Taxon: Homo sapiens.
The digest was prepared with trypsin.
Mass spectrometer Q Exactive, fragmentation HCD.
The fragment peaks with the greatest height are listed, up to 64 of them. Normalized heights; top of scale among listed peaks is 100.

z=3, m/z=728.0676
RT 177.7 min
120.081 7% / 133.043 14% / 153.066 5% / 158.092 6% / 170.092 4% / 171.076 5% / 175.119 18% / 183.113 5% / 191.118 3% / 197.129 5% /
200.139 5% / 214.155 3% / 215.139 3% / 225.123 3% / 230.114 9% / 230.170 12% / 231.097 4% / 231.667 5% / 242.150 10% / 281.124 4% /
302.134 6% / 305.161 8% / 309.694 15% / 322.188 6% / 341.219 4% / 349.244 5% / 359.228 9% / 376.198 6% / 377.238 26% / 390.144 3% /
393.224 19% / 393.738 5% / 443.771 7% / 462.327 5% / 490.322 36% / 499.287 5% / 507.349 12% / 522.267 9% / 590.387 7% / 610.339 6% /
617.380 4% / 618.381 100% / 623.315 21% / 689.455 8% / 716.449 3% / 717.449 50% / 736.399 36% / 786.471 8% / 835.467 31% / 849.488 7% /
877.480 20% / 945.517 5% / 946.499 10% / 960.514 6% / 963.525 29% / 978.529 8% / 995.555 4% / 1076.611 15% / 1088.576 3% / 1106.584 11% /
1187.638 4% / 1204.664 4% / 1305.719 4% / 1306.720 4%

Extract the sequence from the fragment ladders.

The neutral mass is 2181.181 Da for the 3+ precursor at m/z 728.0676.

From a start of water plus a proton (19.018), the y ions read from the C-terminal end:
y1 175.119: +156.101 = R
y2 322.188: +147.069 = F
y3 393.224: +71.036 = A
y4 522.267: +129.043 = E
y5 623.315: +101.048 = T
y6 736.399: +113.084 = L/I
y7 835.467: +99.068 = V
y8 963.525: +128.058 = Q
y9 1076.611: +113.086 = L/I
y10 1204.664: +128.053 = Q
y11 1305.719: +101.055 = T
Subtracting the last y ion from MH+: 876.47 = a gap that this step does not resolve

b-ion ladder, read starting at the N-terminus, from a single proton (1.007):
b1 377.238: +376.231 = F with the terminal +229.16
b2 490.322: +113.084 = L/I
b3 618.381: +128.059 = Q
b4 717.449: +99.068 = V
b5 877.480: +160.031 = C(+57.02)
b6 978.529: +101.049 = T
b7 1106.584: +128.055 = Q

(tmt)-FIQVC(cam)TQLQVLTEAFR is the matched peptide, and its calculated mass is 2181.182 Da. The masses do not tell L from I, so that choice is not read from the ladders.

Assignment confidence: 0.99
Marked peaks: y1 at 175.119; y2 at 322.188; y3 at 393.224; y4 at 522.267; y5 at 623.315; y6 at 736.399; y7 at 835.467; y8 at 963.525; y9 at 1076.611; y10 at 1204.664; y11 at 1305.719; b1 at 377.238; b2 at 490.322; b3 at 618.381; b4 at 717.449; b5 at 877.480; b6 at 978.529; b7 at 1106.584; y1-NH3 at 158.092; y2-NH3 at 305.161; y3-NH3 at 376.198; y8-H2O at 945.517; y8-NH3 at 946.499; y10-NH3 at 1187.638; b6-H2O at 960.514; b7-H2O at 1088.576; a1 at 349.244; a2 at 462.327; a3 at 590.387; a4 at 689.455; a5 at 849.488; internal LT-H2O at 197.129; internal IQ-CO at 214.155; internal LT at 215.139; internal TQ at 230.114; internal TE at 231.097; internal IQ at 242.150; internal TEA at 302.134; internal IQV at 341.219; internal C(cam)TQ at 390.144; imm(F) at 120.081; imm(C(cam)) at 133.043; intact tag at 230.170; y11 iso1 at 1306.720